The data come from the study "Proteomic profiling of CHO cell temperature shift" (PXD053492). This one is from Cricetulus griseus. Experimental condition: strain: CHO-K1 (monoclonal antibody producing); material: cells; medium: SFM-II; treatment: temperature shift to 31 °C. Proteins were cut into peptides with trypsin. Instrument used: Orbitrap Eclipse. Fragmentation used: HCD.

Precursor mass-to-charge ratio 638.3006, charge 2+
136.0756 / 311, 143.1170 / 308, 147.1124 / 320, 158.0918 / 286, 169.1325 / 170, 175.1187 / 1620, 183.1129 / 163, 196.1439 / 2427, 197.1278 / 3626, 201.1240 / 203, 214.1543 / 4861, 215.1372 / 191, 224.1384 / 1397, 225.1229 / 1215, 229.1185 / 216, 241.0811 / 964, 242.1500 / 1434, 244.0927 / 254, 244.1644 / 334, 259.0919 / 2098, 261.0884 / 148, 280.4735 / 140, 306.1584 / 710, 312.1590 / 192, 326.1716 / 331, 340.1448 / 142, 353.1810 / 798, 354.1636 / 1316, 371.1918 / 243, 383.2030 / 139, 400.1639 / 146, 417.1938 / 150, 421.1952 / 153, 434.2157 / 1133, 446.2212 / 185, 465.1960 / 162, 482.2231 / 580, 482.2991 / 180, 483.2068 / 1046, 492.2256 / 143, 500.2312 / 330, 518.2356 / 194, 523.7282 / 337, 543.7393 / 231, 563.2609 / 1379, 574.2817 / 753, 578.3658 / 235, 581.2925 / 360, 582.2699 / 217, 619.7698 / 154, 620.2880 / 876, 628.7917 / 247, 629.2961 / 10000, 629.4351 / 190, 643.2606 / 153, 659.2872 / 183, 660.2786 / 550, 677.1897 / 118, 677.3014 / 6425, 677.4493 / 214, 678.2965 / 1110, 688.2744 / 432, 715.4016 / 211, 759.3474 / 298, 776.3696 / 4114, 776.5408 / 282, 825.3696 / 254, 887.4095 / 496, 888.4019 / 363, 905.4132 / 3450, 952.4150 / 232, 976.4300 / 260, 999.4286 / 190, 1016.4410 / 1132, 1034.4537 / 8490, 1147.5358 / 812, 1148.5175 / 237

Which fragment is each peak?
y1 175.1187; y2 306.1584; y3 434.2157; y4 563.2609; y5 677.3014; y6 776.3696; y7 905.4132; y8 1034.4537; y9 1147.5358; b2 242.1500; b3 371.1918; b4 500.2312; y1-NH3 158.0918; y3-NH3 417.1938; y5-H2O 659.2872; y5-NH3 660.2786; y6-NH3 759.3474; y7-H2O 887.4095; y8-H2O 1016.4410; b2-H2O 224.1384; b2-NH3 225.1229; b3-H2O 353.1810; b3-NH3 354.1636; b4-H2O 482.2231; b4-NH3 483.2068; b5-H2O 581.2925; b5-NH3 582.2699; a2 214.1543; precursor-H2O^2 629.2961; int EV-CO 201.1240; int EV 229.1185; int EE-H2O 241.0811; int NE 244.0927; int EE 259.0919

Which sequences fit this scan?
{"QIEEVNEQMR": "confident, 99%"}